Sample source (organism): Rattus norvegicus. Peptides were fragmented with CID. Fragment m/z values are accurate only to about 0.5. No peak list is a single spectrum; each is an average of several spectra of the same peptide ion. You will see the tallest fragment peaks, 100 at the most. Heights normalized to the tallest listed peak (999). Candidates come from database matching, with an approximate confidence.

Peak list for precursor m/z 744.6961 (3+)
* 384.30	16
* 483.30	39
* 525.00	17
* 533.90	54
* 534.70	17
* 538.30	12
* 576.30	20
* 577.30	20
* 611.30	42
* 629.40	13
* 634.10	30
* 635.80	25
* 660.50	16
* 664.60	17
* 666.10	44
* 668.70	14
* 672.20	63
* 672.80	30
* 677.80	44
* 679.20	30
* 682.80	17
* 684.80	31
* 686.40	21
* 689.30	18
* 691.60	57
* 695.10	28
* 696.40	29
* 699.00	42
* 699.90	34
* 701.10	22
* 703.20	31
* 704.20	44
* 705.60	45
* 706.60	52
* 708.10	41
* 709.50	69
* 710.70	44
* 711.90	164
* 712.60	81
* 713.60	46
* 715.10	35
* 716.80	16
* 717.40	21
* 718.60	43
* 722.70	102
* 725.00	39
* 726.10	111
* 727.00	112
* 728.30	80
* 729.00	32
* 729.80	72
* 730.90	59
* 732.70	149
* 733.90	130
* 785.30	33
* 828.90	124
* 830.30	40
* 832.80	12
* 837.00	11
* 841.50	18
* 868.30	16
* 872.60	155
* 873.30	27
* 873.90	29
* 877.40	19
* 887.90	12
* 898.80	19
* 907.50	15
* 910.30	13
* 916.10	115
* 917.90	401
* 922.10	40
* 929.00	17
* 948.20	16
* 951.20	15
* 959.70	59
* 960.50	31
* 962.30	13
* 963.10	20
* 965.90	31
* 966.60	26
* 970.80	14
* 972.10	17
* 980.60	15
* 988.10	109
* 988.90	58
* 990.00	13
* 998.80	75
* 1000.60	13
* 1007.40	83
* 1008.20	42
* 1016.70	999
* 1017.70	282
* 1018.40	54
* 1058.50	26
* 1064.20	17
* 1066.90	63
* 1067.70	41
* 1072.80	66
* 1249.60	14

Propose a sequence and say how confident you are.
VTGGSSSSSSELSTPEKPPNQR
Estimated probability: 0.99

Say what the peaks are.
576.30 is b7+ | 611.30 is y5+ | 711.90 is y21+++ | 828.90 is y15++ | 872.60 is y16++ | 916.10 is y17++ | 959.70 is y18++ | 988.10 is y19++ | 1007.40 is y20-H2O++ | 1016.70 is y20++